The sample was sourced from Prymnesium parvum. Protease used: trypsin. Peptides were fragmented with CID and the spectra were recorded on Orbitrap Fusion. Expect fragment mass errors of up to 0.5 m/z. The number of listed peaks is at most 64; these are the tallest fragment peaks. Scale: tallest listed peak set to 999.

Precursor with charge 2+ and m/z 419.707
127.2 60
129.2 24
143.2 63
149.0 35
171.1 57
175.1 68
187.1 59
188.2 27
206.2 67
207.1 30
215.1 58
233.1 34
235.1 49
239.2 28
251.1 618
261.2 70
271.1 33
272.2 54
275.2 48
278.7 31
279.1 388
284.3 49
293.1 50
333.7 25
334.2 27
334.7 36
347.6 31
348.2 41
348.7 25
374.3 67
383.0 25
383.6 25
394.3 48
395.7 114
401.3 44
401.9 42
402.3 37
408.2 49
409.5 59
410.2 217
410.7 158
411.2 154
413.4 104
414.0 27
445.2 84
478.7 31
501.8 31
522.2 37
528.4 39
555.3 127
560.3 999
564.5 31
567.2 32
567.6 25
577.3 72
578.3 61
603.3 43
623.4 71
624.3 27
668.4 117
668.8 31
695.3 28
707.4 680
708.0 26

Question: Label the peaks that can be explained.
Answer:
ion	m/z
y3 +LNK	374.3
y4 +A	445.2
y5 +D	560.3
y6 +F	707.4
b2 +MF	279.1
y1-H2O	129.2
a2	251.1
parent-H2O(2+)	410.7

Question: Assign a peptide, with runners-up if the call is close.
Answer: MFDALNK
Confidence in the match: 0.98
Other possibilities: none

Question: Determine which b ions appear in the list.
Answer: b2.

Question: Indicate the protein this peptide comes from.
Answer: ARMET C-terminal domain-containing protein (AB1Y20_011769, A0AB34IID2), residues 162 to 168.